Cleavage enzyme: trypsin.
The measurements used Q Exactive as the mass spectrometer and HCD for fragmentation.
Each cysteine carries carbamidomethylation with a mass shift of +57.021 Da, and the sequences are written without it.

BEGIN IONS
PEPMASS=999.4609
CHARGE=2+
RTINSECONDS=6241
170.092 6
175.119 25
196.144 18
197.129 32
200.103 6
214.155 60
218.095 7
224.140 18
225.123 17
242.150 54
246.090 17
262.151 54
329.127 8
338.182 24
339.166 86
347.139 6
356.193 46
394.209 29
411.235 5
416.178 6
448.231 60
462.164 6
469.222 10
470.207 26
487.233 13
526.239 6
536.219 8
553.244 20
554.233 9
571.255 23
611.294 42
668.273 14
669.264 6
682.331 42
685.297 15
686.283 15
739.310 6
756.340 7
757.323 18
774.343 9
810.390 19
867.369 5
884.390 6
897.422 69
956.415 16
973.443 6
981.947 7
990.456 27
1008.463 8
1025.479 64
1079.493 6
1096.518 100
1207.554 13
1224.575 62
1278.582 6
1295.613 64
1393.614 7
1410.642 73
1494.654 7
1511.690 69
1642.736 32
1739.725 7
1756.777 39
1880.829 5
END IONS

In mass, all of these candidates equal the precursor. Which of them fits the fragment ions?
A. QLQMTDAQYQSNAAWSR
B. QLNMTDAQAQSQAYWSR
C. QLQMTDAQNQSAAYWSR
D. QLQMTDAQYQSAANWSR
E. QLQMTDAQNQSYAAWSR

B
b and y ions matched to peaks: 7 for A, 21 for B, 7 for C, 7 for D and 5 for E.

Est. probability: 99%
Peak assignments: y1 175.12, AQ internal 200.10, a2 214.16, NM-CO internal 218.10, b2-H2O 224.14, b2-NH3 225.12, b2 242.15, NM internal 246.09, y2 262.15, NMT-H2O internal 329.13, b3-H2O 338.18, b3-NH3 339.17, NMT internal 347.14, b3 356.19, TDAQ internal 416.18, y3 448.23, NMTD internal 462.16, b4-H2O 469.22, b4-NH3 470.21, b4 487.23, b5-NH3 571.26, y4 611.29, y5 682.33, b6-H2O 685.30, b6-NH3 686.28, y13++ 756.34, b7-NH3 757.32, b7 774.34, y6 810.39, b8-H2O 884.39, y7 897.42, b9-NH3 956.42, b9 973.44, p-H2O++ 990.46, y8-NH3 1008.46, y8 1025.48, y9-NH3 1079.49, y9 1096.52, y10-NH3 1207.55, y10 1224.58, y11-NH3 1278.58, y11 1295.61, y12-NH3 1393.61, y12 1410.64, y13-NH3 1494.65, y13 1511.69, y14 1642.74, y15 1756.78